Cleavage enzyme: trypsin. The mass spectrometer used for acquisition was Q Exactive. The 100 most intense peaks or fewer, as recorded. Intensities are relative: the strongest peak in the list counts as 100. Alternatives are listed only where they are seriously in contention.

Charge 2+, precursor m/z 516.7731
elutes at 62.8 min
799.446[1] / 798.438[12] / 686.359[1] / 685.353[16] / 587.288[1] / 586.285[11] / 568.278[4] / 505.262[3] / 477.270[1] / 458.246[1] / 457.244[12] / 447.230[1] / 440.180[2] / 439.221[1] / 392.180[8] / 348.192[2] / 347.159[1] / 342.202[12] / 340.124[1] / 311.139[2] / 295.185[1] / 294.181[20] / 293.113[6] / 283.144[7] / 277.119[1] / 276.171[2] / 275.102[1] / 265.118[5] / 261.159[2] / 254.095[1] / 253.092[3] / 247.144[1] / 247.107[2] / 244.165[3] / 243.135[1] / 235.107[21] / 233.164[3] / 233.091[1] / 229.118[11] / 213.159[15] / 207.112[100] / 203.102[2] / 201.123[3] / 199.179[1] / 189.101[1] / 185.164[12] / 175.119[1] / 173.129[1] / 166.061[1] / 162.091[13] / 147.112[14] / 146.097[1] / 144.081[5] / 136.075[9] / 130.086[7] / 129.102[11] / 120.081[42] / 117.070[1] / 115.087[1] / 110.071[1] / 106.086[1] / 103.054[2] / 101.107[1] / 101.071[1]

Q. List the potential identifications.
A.
* SFLVEYFK (secure, 99%)

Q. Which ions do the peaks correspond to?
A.
imm K: 101.107
imm F: 120.081
y_1-H2O: 129.102
y_1-NH3: 130.086
imm Y: 136.075
y_1: 147.112
int LV-CO: 185.164
int VE-CO: 201.123
a_2: 207.112
int LV: 213.159
int VE: 229.118
int FL-CO: 233.164
b_2: 235.107
int FL: 261.159
int EY-CO: 265.118
int EY-H2O: 275.102
y_2-H2O: 276.171
int YF-CO: 283.144
int EY: 293.113
y_2: 294.181
y_2 13C: 295.185
int YF: 311.139
int LVE: 342.202
b_3: 348.192
int VEY: 392.180
int EYF: 440.180
y_3: 457.244
y_3 13C: 458.246
int LVEY: 505.262
y_4-H2O: 568.278
y_4: 586.285
y_4 13C: 587.288
y_5: 685.353
y_5 13C: 686.359
y_6: 798.438
y_6 13C: 799.446